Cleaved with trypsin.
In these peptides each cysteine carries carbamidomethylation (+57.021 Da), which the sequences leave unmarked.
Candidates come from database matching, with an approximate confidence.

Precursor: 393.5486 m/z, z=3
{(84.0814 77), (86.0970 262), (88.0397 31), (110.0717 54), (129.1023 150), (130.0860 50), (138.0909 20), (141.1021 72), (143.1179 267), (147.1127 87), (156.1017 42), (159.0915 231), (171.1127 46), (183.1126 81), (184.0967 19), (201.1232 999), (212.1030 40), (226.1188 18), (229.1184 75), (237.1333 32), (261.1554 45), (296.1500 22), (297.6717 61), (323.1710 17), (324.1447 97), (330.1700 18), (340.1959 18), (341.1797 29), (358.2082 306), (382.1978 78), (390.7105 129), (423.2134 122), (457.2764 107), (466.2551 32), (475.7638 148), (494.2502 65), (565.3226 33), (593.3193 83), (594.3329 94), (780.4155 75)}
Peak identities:
147.1127  y1 +K
261.1554  y2 +N
358.2082  y3 +P
457.2764  y4 +V
594.3329  y5 +H
297.6717  y5++
780.4155  y6 +W
390.7105  y6++
475.7638  y8++ +GI
229.1184  b2 +DL
129.1023  y1-H2O
130.0860  y1-NH3
340.1959  y3-H2O
341.1797  y3-NH3
382.1978  y6-NH3++
88.0397  a1
201.1232  a2
143.1179  int. LG-CO
171.1127  int. LG
212.1030  int. PN
237.1333  int. HV
296.1500  int. WH-CO
324.1447  int. WH
423.2134  int. WHV
494.2502  int. GIWH
84.0814  imm K-NH3
86.0970  imm L/I
110.0717  imm H
159.0915  imm W
Best candidate: DLGIWHVPNK
How sure: 99%
Other contenders: none
PTMs: none; Error: -0.4 ppm; Bonds covered: 7 of 9; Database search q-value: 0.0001; Measured neutral mass: 1177.624 Da; Order not shown by the fragments: D1-L2, G3-I4